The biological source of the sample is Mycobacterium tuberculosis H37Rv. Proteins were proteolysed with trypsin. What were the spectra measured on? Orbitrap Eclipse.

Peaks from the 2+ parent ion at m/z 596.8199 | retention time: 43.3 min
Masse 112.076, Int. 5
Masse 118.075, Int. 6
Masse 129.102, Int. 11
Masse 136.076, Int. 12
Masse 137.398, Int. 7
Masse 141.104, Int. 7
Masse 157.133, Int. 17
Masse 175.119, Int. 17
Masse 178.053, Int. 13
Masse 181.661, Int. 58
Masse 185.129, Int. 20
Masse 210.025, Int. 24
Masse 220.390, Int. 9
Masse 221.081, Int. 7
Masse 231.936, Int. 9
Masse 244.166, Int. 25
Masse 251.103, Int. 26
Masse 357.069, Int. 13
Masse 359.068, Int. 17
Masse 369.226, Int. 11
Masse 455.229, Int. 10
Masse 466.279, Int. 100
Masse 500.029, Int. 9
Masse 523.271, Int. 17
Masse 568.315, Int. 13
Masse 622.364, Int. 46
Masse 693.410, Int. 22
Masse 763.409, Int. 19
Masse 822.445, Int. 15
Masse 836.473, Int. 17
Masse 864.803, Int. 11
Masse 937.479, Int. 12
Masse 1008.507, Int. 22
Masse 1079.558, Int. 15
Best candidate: IAADEAGVPPPR
Estimated confidence: almost certain
Other possibilities: none in contention
Modified residues: none; Elemental formula: C52H85N15O17; Mass error: +0.4 ppm; Explained intensity: 46%; Backbone bonds with an ion: 9 of 11; Species: Mycobacterium tuberculosis; Observed mass: 1191.625 Da; Stretches of unproven order: G7-V8
Marked peaks: 466.279 y4; 622.364 y6; 1008.507 y10; 693.410 y7; 185.129 b2; 175.119 y1; 157.133 a2; 1079.558 y11; 822.445 y8; 937.479 y9; 369.226 y3